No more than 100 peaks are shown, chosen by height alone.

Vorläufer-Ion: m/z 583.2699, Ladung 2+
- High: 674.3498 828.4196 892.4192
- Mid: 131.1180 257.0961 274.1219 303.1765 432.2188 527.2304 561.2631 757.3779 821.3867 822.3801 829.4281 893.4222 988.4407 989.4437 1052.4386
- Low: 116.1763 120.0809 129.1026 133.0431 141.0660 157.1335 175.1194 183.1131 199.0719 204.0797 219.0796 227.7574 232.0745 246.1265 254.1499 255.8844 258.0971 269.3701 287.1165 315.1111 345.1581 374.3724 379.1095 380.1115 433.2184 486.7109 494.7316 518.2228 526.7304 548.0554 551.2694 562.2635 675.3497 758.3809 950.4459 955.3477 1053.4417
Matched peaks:
imm(C(cam))	133.0431
y(1)	175.1194
int. C[Carbamidomethyl]A-28	204.0797
int. AM[Oxidation]	219.0796
int. C[Carbamidomethyl]A	232.0745
a(2)	246.1265
b(2)	274.1219
y(2)	303.1765
b(3)	345.1581
int. C[Carbamidomethyl]AM[Oxidation]	379.1095
int. C[Carbamidomethyl]AM[Oxidation] M+1	380.1115
y(3)	432.2188
y(3) M+1	433.2184
y(8)-64(2+)	494.7316
y(8)-17(2+)	518.2228
y(8)(2+)	526.7304
prec-64(2+)	551.2694
y(4)	561.2631
y(4) M+1	562.2635
y(5)	674.3498
y(5) M+1	675.3497
y(6)	821.3867
y(7)-64	828.4196
y(7)-64 M+1	829.4281
y(7)	892.4192
y(7) M+1	893.4222
y(8)	1052.4386
y(8) M+1	1053.4417
Plausible peptides:
#1 IC[Carbamidomethyl]AM[Oxidation]LEEQR - near certain, 99%
Elemental formula: C46H80N14O17S2; Monoisotopic mass: 1164.5267 Da; Mass error: -1.3 ppm; Matched intensity: 69%; Taxon: Drosophila melanogaster; Observed mass: 1164.525 Da; Residues whose order the peaks leave open: none

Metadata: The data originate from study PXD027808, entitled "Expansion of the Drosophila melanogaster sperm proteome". The biological material was derived from Drosophila melanogaster. Sperm in LDS buffer with reducing agent, 1D SDS-PAGE, in-gel trypsin digestion; nano C18 EASY-spray column, 120 min acetonitrile gradient; Q Exactive, data-dependent Top 20 MS/MS. Sample conditions: strain: w1118; material: sperm from seminal vesicles; time: 7 days old; medium: cornmeal medium. Proteins were digested with trypsin. The peptides were measured on Q Exactive.